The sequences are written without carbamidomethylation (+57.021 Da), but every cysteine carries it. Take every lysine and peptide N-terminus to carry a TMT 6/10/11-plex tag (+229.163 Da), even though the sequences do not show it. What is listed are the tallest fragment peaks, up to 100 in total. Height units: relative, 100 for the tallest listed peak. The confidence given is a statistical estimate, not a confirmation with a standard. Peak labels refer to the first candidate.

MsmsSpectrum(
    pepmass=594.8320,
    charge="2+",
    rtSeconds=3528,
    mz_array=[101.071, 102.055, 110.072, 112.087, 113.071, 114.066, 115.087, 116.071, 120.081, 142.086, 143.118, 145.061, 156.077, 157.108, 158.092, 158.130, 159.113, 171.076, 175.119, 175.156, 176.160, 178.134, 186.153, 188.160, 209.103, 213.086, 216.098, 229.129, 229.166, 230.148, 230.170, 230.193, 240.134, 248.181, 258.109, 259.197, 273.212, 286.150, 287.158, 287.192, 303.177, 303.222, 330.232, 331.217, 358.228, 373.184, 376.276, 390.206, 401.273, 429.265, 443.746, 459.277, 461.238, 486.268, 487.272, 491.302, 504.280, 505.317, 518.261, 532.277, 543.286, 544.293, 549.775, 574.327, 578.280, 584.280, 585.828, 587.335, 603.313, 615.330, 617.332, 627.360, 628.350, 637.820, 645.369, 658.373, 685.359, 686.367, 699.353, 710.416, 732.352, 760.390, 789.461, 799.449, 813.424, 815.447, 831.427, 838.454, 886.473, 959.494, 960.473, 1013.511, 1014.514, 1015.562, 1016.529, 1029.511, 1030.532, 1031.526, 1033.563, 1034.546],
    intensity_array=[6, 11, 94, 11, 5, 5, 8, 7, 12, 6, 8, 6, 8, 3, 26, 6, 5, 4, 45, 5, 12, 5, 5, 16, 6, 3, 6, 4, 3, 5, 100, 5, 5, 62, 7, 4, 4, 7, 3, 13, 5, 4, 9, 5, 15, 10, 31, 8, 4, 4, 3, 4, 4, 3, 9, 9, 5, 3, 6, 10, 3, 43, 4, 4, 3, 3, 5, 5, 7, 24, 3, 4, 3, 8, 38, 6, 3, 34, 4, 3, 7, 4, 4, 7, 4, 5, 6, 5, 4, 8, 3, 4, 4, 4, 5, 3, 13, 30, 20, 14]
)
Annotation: immonium R-17 112.087, y1-18 157.108, y1-17 158.092, y1 175.119, int SGA 216.098, y2-17 229.129, cleaved tag 230.170, int AAD 258.109, a1 259.197, y3-17 286.150, b1 287.192, y3 303.177, a2 330.232, b2 358.228, y4-17 373.184, y4 390.206, a3 401.273, b3 429.265, y5-17 486.268, b4 544.293, y6 574.327, precursor-18^2+ 585.828, a5 587.335, b5 615.330, y7-18 627.360, y7-17 628.350, y7 645.369, a6 658.373, b6 686.367, y8 760.390, b7 799.449, y9-18 813.424, y9 831.427, b8 886.473
Possible sequences:
1. GAADAALSGAR: 99%
Elemental formula: C46[13C]4H86N15[15N]O17 | Mass error: +2.8 ppm | Matched intensity: 44% | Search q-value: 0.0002 | Protein: Coagulation factor XII (F12, A0A8I3NR05) | Species: Canis lupus | Precursor neutral mass: 1187.649 Da

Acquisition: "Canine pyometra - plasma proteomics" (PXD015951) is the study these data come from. The sample material stems from Canis lupus familiaris. Recorded for this sample: material: blood plasma. The proteins were cleaved with trypsin. These spectra were measured on Q Exactive Plus.